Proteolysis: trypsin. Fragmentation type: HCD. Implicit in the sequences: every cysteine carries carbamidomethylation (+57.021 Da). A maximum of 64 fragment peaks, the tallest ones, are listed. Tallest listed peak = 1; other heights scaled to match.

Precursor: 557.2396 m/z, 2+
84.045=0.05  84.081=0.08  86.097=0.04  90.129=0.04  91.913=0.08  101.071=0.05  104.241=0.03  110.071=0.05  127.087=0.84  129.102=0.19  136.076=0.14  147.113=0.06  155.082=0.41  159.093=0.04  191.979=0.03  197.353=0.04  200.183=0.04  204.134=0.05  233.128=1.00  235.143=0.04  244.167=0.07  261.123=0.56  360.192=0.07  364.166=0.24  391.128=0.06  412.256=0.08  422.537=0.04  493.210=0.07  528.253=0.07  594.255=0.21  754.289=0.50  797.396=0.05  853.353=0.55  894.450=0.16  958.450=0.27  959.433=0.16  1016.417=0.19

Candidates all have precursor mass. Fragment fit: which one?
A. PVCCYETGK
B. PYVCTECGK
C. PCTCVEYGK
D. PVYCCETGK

PYVCTECGK, candidate B.

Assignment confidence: high, 99%
Interpreted peaks: 84.045 [imm(E-H2O)] | 84.081 [imm(K-NH3)] | 129.102 [y(1)-H2O] | 136.076 [imm(Y)] | 147.113 [y(1)] | 204.134 [y(2)] | 233.128 [a(2)] | 261.123 [b(2)] | 360.192 [b(3)] | 364.166 [y(3)] | 391.128 [int. CTE] | 493.210 [y(4)] | 594.255 [y(5)] | 754.289 [y(6)] | 853.353 [y(7)] | 1016.417 [y(8)]